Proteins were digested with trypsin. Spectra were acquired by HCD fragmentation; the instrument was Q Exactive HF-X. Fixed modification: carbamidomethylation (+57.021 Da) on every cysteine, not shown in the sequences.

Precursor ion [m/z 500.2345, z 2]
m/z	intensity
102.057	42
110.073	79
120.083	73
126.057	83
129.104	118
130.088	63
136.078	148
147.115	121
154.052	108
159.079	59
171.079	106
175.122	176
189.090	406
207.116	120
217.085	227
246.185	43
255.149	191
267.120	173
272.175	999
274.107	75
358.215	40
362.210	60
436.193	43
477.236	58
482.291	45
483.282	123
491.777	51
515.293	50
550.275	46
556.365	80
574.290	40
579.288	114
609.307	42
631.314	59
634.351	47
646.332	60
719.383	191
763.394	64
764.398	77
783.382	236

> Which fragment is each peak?
ion	m/z
immonium E	102.057
immonium F	120.083
y1-H2O	129.104
y1-NH3	130.088
y1	147.115
a2	189.090
b2	217.085
y2	246.185
b3	274.107
y5-CH4SO	515.293
y5	579.288
y7-CH4SO	719.383
y7	783.382

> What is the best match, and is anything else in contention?
SEGFGM[Oxidation]EVK
Match probability: 99%
Other possibilities: -

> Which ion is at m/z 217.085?
That peak, m/z 217.085, is b2: the first 2 residues (SE), charge 1+.